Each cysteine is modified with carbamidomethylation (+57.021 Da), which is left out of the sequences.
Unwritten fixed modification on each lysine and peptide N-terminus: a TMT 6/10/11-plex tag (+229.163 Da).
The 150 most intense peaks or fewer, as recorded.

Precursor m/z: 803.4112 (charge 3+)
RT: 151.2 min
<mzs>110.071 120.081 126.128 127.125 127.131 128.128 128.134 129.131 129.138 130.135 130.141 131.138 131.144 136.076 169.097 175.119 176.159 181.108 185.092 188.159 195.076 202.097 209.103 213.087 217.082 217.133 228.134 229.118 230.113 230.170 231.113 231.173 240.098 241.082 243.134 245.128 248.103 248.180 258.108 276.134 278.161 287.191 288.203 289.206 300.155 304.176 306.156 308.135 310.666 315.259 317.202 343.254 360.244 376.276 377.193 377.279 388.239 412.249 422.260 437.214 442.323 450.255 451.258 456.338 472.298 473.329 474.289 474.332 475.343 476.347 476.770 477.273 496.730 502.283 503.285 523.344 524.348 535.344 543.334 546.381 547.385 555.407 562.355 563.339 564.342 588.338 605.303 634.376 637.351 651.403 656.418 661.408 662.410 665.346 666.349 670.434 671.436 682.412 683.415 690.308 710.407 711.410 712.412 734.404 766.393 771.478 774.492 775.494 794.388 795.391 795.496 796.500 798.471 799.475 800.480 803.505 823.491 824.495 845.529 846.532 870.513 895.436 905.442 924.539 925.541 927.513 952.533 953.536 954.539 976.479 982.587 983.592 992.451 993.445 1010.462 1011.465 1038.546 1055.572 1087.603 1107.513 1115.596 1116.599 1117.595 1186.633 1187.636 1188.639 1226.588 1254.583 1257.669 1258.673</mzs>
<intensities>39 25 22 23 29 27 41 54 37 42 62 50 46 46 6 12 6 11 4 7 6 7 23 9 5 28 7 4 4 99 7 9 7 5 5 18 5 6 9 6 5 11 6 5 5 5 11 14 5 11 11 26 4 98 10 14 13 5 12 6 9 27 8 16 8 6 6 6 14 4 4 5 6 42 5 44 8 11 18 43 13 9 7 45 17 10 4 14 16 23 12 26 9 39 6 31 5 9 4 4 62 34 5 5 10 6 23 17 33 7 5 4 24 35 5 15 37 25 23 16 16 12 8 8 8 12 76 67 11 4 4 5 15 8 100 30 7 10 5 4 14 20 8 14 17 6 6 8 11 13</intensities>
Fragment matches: 376.28 (y1 +K) | 523.34 (y2 +F) | 651.40 (y3 +Q) | 798.47 (y4 +F) | 927.51 (y5 +E) | 1055.57 (y6 +Q) | 317.20 (b1 +S) | 388.24 (b2 +A) | 502.28 (b3 +N) | 665.35 (b4 +Y) | 794.39 (b5 +E) | 895.44 (b6 +T) | 1010.46 (b7 +D) | 1107.51 (b8 +P) | 1254.58 (b9 +F) | 634.38 (y3-NH3) | 1038.55 (y6-NH3) | 992.45 (b7-H2O) | 360.24 (a2) | 474.29 (a3) | 637.35 (a4) | 766.39 (a5) | 1226.59 (a9) | 120.08 (Imm-F) | 136.08 (Imm-Y) | 230.17 (cleaved tag) | 126.13 (reporter) | 127.13 (reporter) | 127.13 (reporter) | 128.13 (reporter) | 128.13 (reporter) | 129.13 (reporter) | 129.14 (reporter) | 130.14 (reporter) | 130.14 (reporter) | 131.14 (reporter) | 131.14 (reporter) | 231.17 (cleaved tag 13C) | 377.28 (y1 13C) | 503.29 (b3 13C) | 524.35 (y2 13C) | 666.35 (b4 13C) | 795.39 (b5 13C) | 993.45 (b7-H2O 13C) | 1011.47 (b7 13C)
Candidates:
- SANYETDPFVQEFQFK (prob. 99%)
Modified residues: only the fixed ones
Formula: C106[13C]8H164N22[15N]2O33
Precursor mass error: +0.7 ppm
Share of listed intensity explained: 47%
Further peaks fit a co-eluting peptide: GYIFLEYAAPAHALDAVK, 3+, precursor 803.12. Ions: 450.26 (b2) | 475.34 (y2) | 546.38 (y3) | 563.34 (b3) | 661.41 (y4) | 710.41 (b4) | 774.49 (y5) | 823.49 (b5) | 845.53 (y6) | 952.53 (b6) | 982.59 (y7) | 1115.60 (b7) | 1186.63 (b8) | 1257.67 (b9)

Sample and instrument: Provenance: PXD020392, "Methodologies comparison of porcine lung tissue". The origin of the sample is Sus scrofa domesticus. Sample conditions: material: lung tissue; tmt mix: control and hydrogen sulfide inhalation lung samples; fraction: fraction 4. The proteins underwent trypsin digestion. Which instrument and fragmentation? Orbitrap Fusion Lumos and HCD.